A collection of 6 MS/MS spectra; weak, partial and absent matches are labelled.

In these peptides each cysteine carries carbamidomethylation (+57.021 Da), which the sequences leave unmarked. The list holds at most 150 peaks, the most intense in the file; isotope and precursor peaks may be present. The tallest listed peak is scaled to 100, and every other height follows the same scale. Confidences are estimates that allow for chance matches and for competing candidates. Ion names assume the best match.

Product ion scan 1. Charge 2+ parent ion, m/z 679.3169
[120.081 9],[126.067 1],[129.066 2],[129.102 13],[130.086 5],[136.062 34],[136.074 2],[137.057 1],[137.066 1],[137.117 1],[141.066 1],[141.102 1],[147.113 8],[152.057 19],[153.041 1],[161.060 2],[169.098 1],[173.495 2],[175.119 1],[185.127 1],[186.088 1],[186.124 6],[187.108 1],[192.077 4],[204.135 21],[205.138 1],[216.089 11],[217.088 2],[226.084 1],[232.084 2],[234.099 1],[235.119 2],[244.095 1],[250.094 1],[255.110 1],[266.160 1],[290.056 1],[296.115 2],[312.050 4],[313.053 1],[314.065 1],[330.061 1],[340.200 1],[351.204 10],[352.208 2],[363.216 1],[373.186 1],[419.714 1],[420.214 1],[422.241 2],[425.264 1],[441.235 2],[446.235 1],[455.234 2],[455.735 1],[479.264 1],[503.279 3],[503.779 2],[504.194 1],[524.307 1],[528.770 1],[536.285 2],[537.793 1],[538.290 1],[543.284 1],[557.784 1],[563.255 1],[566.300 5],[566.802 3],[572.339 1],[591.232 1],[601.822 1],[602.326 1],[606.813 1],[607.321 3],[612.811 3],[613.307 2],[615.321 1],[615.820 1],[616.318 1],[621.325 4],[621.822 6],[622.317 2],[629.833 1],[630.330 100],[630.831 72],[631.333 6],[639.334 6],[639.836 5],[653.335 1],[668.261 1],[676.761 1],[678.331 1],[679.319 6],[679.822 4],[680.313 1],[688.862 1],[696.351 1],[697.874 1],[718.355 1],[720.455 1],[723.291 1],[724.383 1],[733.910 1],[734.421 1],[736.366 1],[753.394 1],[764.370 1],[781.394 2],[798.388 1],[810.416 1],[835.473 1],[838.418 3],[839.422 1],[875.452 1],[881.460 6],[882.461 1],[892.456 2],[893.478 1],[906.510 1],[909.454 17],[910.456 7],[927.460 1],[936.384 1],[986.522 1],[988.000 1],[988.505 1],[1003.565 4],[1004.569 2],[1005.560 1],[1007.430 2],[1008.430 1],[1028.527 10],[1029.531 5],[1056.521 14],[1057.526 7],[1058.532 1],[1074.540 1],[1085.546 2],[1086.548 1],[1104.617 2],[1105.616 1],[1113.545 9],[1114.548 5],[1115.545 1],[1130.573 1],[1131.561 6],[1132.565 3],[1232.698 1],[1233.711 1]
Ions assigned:
y1 +K 147.113
y2 +G 204.135
y3 +F 351.204
y4 +A 422.241
y5 +G 479.264
y6 +G 536.285
y7 +A 607.321
y8 +E 736.366
y10^2+ +IR 503.279
b2 +GA 129.066
b3 +G 186.088
b11 1007.430
y1-H2O 129.102
y1-NH3 130.086
y2-H2O 186.124
y2-NH3 187.108
y8-H2O 718.355
y11-H3PO4^2+ 537.793
y12-H3PO4^2+ 566.300
y13-H3PO4^2+ 601.822
b4-H3PO4 255.110
b7-H3PO4 653.335
b9-H3PO4 781.394
b10-H3PO4 838.418
b10-H3PO4^2+ 419.714
b11-H3PO4 909.454
b11-H3PO4^2+ 455.234
b12-H3PO4 1056.521
b12-H3PO4^2+ 528.770
b13-H3PO4 1113.545
p-H3PO4^2+ 630.330
p^2+ 679.319
F immonium 120.081
y2 isotope 205.138
y3 isotope 352.208
b10-H3PO4^2+ isotope 420.214
b11-H3PO4^2+ isotope 455.735
y10^2+ isotope 503.779
y11-H3PO4^2+ isotope 538.290
y12-H3PO4^2+ isotope 566.802
y13-H3PO4^2+ isotope 602.326
p-H3PO4^2+ isotope 630.831
p-H3PO4^2+ 2nd isotope 631.333
p^2+ isotope 679.822
p^2+ 2nd isotope 680.313
b10-H3PO4 isotope 839.422
b11-H3PO4 isotope 910.456
b11 isotope 1008.430
b12-H3PO4 isotope 1057.526
b12-H3PO4 2nd isotope 1058.532
b13-H3PO4 isotope 1114.548
b13-H3PO4 2nd isotope 1115.545
Call: GAGS[Phospho]IREAGGAFGK, 99%

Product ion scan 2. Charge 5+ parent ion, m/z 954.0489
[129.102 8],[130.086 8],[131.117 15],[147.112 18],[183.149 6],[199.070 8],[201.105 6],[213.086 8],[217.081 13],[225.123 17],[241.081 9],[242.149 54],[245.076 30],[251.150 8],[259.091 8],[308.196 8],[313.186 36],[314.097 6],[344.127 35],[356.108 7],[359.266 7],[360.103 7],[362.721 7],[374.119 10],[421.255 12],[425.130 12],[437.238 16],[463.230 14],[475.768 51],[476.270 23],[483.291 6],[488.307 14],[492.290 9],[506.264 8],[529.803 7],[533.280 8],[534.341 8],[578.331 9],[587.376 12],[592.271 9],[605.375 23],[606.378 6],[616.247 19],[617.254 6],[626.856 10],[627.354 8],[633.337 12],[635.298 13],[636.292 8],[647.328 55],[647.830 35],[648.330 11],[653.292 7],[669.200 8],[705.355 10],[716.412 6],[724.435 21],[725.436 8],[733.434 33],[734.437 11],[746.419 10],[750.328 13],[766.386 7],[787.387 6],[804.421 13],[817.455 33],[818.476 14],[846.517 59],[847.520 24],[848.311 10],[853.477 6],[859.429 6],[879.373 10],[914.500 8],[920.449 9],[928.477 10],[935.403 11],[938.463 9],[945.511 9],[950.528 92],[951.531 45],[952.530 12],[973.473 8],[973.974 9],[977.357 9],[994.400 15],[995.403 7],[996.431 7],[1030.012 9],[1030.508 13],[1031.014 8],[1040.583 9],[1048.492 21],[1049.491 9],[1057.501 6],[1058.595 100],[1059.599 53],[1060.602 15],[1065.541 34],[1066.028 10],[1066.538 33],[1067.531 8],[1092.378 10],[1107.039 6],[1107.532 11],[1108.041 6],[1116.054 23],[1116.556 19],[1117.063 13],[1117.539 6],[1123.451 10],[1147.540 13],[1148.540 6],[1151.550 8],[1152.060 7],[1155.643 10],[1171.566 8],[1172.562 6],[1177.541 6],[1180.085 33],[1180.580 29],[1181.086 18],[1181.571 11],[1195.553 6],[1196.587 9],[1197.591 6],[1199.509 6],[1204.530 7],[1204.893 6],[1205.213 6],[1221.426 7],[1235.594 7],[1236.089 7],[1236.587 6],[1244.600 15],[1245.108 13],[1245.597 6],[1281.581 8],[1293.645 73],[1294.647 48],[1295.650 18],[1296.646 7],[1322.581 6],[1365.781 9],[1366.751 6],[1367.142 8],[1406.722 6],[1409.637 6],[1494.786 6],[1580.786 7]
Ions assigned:
y1 +K 147.112
y3 +LV 359.266
y4 +E 488.307
y5 +V 587.376
y6 +H 724.435
y6^2+ 362.721
y7 +E 853.477
y8 +P 950.528
y8^2+ 475.768
y9 +D 1065.541
y9^2+ 533.280
y10 +M 1196.587
y11 +P 1293.645
y11^2+ 647.328
y12 +I 1406.722
y14 +SS 1580.786
y15^2+ +H 859.429
y17^2+ +NN 973.473
y18^2+ +L 1030.012
y20^2+ +TA 1116.054
y22^2+ +GA 1180.085
y23^2+ +E 1244.600
b2 +IQ 242.149
b3 +A 313.186
b5 +LG 483.291
b7 +LH 733.434
b8 +L 846.517
b10 +PD 1058.595
b10^2+ 529.803
b11 +P 1155.643
b11^2+ 578.331
b12^2+ +P 626.856
b13 +L 1365.781
b21^2+ 1204.530
y1-H2O 129.102
y1-NH3 130.086
y20-H2O^2+ 1107.039
y20-NH3^2+ 1107.532
y22-NH3^2+ 1171.566
y23-H2O^2+ 1235.594
b2-NH3 225.123
b7-NH3 716.412
b10-H2O 1040.583
internal PD 213.086
internal ED-CO 217.081
internal EE-H2O 241.081
internal ED 245.076
internal LH 251.150
internal EE 259.091
internal PPL 308.196
internal PMD 344.127
internal EDE-H2O 356.108
internal DED 360.103
internal EDE 374.119
internal LGLH 421.255
internal PPLE 437.238
internal HLPD 463.230
internal PEHVE 592.271
internal PEHVEL 705.355
y8^2+ isotope 476.270
b12^2+ isotope 627.354
y11^2+ isotope 647.830
y11^2+ 2nd isotope 648.330
y6 isotope 725.436
b7 isotope 734.437
b8 isotope 847.520
y8 isotope 951.531
y8 2nd isotope 952.530
y17^2+ isotope 973.974
y18^2+ isotope 1030.508
y18^2+ 2nd isotope 1031.014
b10 isotope 1059.599
b10 2nd isotope 1060.602
y9 isotope 1066.538
y9 2nd isotope 1067.531
y20-NH3^2+ isotope 1108.041
y20^2+ isotope 1116.556
y20^2+ 2nd isotope 1117.063
y22^2+ isotope 1180.580
y22^2+ 2nd isotope 1181.086
y22^2+ 3rd isotope 1181.571
y10 isotope 1197.591
y23-H2O^2+ isotope 1236.089
y23-H2O^2+ 2nd isotope 1236.587
y23^2+ isotope 1245.108
y23^2+ 2nd isotope 1245.597
y11 isotope 1294.647
y11 2nd isotope 1295.650
y11 3rd isotope 1296.646
Call: IQALGLHLPDPPLES[Phospho]EDEDEEGATALNNHSSIPMDPEHVELVK, 99%

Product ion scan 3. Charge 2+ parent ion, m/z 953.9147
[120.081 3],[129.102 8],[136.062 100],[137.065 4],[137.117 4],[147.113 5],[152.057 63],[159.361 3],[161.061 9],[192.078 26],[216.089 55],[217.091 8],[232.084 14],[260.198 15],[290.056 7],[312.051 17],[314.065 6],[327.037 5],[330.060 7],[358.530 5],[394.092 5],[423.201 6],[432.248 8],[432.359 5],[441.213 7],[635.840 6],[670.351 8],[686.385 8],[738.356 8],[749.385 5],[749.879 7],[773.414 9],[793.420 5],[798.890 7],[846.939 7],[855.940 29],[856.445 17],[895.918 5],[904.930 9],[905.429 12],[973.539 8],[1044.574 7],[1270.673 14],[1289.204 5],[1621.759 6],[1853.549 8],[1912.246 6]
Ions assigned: nothing assigned
Call: unknown

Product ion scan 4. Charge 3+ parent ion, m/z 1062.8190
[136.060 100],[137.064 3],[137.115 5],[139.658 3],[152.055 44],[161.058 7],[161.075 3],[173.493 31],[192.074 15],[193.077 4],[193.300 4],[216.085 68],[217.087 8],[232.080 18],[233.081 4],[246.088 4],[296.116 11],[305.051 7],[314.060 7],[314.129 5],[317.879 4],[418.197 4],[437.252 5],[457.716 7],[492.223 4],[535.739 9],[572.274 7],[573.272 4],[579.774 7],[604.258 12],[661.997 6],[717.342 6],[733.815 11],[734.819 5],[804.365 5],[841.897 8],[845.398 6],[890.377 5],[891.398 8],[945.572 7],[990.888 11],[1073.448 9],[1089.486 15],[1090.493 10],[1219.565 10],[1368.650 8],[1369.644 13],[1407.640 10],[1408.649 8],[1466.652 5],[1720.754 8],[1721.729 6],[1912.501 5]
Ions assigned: nothing assigned
Call: no peptide assigned

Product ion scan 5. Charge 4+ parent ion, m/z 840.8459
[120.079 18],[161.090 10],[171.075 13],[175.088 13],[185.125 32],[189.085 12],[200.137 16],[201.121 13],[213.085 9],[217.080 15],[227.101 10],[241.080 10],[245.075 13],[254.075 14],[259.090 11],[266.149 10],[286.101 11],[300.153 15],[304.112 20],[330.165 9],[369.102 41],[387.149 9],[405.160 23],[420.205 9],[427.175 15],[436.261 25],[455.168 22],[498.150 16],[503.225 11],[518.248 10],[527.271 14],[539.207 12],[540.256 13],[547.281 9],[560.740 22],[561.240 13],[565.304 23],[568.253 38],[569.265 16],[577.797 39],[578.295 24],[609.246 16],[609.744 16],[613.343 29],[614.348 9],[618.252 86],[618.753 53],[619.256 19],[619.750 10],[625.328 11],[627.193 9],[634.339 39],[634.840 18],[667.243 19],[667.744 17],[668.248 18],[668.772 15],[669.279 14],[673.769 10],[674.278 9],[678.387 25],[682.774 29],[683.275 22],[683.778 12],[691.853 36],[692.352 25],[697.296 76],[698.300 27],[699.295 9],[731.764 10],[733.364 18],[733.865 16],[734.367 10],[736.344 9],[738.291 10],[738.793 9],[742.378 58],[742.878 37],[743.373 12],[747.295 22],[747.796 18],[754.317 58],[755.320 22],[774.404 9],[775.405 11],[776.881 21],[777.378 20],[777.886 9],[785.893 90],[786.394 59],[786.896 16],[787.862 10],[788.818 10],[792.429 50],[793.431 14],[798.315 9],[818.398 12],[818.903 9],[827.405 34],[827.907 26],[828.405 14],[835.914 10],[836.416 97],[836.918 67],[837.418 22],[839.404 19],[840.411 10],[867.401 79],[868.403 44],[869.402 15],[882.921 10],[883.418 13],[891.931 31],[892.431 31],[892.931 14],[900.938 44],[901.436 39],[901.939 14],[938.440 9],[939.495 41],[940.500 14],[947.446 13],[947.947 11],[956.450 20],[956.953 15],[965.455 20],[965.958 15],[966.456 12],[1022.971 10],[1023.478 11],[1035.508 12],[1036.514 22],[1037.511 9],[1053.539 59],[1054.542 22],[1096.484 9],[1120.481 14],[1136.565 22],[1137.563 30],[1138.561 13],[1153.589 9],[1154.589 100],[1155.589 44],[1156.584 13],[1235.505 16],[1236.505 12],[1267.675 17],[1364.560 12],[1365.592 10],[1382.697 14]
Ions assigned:
y1 +R[Label:13C(6)15N(4)] 185.125
y2 +D 300.153
y3 +K[Label:13C(6)15N(2)] 436.261
y4 +E 565.304
y5 +L 678.387
y6 +N 792.429
y7 +F 939.495
y8 +N 1053.539
y8^2+ 527.271
y9 +T 1154.589
y9^2+ 577.797
y10 +I 1267.675
y10^2+ 634.339
y11 +D 1382.697
y11^2+ 691.853
y12^2+ +T 742.378
y13^2+ +S 785.893
y14^2+ +T 836.416
y15^2+ +E 900.938
y16^2+ +E 965.455
y17^2+ +D 1022.971
b4 455.168
b5 +L 568.253
b6 +E 697.296
b7 +G 754.317
b8 +L 867.401
y6-NH3 775.405
y8-NH3 1036.514
y9-NH3 1137.563
y10-H2O^2+ 625.328
y12-H2O^2+ 733.364
y13-H2O^2+ 776.881
y14-H2O^2+ 827.405
y15-H2O^2+ 891.931
y16-H2O^2+ 956.450
b12-H3PO4^2+ 667.243
b13-H3PO4^2+ 731.764
a2 175.088
a4 427.175
a5 540.256
a8 839.404
internal TS-CO 161.090
internal TS-H2O 171.075
internal TS 189.085
internal TD 217.080
internal EE-H2O 241.080
internal DE 245.075
internal EE 259.090
internal STD-H2O 286.101
internal STD 304.112
internal TDI 330.165
internal TSTD 405.160
F immonium 120.079
b5 isotope 569.265
y9^2+ isotope 578.295
y10^2+ isotope 634.840
b12-H3PO4^2+ isotope 667.744
b12-H3PO4^2+ 2nd isotope 668.248
y11^2+ isotope 692.352
b6 isotope 698.300
b6 2nd isotope 699.295
y12-H2O^2+ isotope 733.865
y12-H2O^2+ 2nd isotope 734.367
y12^2+ isotope 742.878
y12^2+ 2nd isotope 743.373
b7 isotope 755.320
y13-H2O^2+ isotope 777.378
y13-H2O^2+ 2nd isotope 777.886
y13^2+ isotope 786.394
y13^2+ 2nd isotope 786.896
y6 isotope 793.431
y14-H2O^2+ isotope 827.907
y14-H2O^2+ 2nd isotope 828.405
y14^2+ isotope 836.918
y14^2+ 2nd isotope 837.418
a8 isotope 840.411
b8 isotope 868.403
b8 2nd isotope 869.402
y15-H2O^2+ isotope 892.431
y15-H2O^2+ 2nd isotope 892.931
y15^2+ isotope 901.436
y15^2+ 2nd isotope 901.939
y7 isotope 940.500
y16-H2O^2+ isotope 956.953
y16^2+ isotope 965.958
y16^2+ 2nd isotope 966.456
y17^2+ isotope 1023.478
y8-NH3 isotope 1037.511
y8 isotope 1054.542
y9-NH3 isotope 1138.561
y9 isotope 1155.589
y9 2nd isotope 1156.584
Call: MADHLEGLS[Phospho]S[Phospho]DDEETSTDITNFNLEK[Label:13C(6)15N(2)]DR[Label:13C(6)15N(4)], 95%

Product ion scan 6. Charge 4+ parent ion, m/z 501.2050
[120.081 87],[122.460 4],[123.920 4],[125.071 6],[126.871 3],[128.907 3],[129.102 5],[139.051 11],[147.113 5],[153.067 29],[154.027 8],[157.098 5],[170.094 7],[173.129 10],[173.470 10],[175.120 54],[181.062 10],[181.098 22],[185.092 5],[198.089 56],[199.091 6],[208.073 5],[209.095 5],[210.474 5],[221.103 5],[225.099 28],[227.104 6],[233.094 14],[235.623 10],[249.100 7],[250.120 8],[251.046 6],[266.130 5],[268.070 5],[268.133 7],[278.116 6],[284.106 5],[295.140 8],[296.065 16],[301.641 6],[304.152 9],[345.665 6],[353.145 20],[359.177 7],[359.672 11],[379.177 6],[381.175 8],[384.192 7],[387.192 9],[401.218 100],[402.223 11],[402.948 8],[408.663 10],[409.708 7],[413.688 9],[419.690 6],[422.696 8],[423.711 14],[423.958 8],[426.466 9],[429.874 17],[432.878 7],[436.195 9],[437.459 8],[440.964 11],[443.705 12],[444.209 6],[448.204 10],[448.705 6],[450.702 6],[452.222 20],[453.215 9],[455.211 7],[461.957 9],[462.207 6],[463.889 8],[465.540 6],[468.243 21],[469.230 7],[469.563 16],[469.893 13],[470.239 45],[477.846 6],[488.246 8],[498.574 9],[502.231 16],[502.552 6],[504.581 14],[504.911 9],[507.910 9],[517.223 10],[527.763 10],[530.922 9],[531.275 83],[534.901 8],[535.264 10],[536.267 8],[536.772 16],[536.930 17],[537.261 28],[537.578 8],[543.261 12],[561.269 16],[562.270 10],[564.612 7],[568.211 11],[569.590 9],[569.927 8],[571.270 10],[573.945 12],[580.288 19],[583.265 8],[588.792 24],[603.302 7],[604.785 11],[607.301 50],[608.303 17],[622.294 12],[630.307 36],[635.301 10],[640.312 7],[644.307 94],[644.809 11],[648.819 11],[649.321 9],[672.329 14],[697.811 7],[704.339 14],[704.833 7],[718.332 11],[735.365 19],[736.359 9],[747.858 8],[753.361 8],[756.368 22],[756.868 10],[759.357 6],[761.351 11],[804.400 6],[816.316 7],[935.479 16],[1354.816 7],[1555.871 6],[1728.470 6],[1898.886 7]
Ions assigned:
y1 +R 175.120
y2 +E 304.152
y3 +P 401.218
y4 +S[Phospho] 568.211
y5^2+ +H 353.145
y8^2+ +SIQ 517.223
y11^2+ +HSH 697.811
y11^3+ 465.540
y14^3+ +PSQ 569.590
b2 +NT[Phospho] 296.065
y3-NH3 384.192
y4-H3PO4 470.239
y4-H3PO4^2+ 235.623
y5-H3PO4 607.301
y6-H3PO4 735.365
y6-NH3 816.316
y6-NH3^2+ 408.663
y8-H3PO4 935.479
y8-H3PO4^2+ 468.243
y9-H3PO4^2+ 536.772
y10-H3PO4^2+ 580.288
y11-H3PO4^2+ 648.819
y13-H3PO4^2+ 756.368
b2-H3PO4 198.089
b3-H3PO4 295.140
b8-H3PO4^2+ 436.195
a2 268.070
b2-H3PO4 isotope 199.091
y3 isotope 402.223
y14^3+ isotope 569.927
y5-H3PO4 isotope 608.303
y11-H3PO4^2+ isotope 649.321
y6-H3PO4 isotope 736.359
y13-H3PO4^2+ isotope 756.868
Call: NT[Phospho]PSQHSHSIQHS[Phospho]PER, 99%

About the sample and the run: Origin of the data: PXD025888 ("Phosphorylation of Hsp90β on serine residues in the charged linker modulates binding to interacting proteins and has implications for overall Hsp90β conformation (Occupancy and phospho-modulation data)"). Material from Homo sapiens was analysed. Human Hsp90β phosphorylation at two linker serines was measured in cultured cell lines by targeted mass spectrometry, and compared across stresses, drugs and cellular compartments. Wild type and a non-phosphorylatable double alanine mutant were also compared for interacting proteins. Acquisition was done on Orbitrap Fusion.